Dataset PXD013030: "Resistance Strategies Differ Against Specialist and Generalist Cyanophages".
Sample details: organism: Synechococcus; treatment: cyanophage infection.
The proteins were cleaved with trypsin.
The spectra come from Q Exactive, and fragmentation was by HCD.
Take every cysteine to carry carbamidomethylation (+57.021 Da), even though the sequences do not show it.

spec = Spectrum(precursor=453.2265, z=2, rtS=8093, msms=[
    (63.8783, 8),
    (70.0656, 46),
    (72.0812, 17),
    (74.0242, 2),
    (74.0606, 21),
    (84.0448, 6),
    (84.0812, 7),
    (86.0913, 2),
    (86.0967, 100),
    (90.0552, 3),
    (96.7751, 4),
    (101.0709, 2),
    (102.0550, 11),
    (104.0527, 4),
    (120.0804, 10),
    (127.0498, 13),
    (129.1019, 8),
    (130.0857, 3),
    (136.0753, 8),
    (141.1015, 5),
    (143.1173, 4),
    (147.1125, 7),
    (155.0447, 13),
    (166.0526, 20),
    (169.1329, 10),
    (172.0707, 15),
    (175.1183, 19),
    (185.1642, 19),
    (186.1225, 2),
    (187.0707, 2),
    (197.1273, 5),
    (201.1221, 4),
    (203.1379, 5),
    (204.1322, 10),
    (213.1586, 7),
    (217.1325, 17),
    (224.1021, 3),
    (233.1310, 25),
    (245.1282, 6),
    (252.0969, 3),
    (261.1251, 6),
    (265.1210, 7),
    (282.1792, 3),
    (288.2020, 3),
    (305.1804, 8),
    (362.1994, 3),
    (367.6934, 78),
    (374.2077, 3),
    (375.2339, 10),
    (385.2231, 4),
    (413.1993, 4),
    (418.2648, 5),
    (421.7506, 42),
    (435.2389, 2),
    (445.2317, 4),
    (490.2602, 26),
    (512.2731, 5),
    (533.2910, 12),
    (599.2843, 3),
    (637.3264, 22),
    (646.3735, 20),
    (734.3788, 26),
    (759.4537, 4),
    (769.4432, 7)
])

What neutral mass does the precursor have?
It comes to 904.438 Da, via (m/z − 1.00728) × 2.

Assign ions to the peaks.
* 175.1183 = y1 +R
* 288.2020 = y2 +L
* 375.2339 = y3 +S
* 490.2602 = y4 +D
* 637.3264 = y5 +F
* 734.3788 = y6 +P
* 367.6934 = y6(2+)
* 172.0707 = b2 +GN
* 155.0447 = b2-17
* 252.0969 = b3-17
* 201.1221 = int(SL)
* 217.1325 = int(PF-28)
* 245.1282 = int(PF)
* 70.0656 = imm(P)
* 86.0967 = imm(L/I)
* 120.0804 = imm(F)

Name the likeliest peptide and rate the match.
GNPFDSLR
Confidence in the match: 99%
Lower-ranked matches: nothing close
Probable second peptide in the scan: M(ox)LLDLTGK (2+, m/z 453.75): y1 147.1125, y2 204.1322, b2 261.1251, y3 305.1804, b3 374.2077, y4 418.2648, y5 533.2910, y6 646.3735, y7 759.4537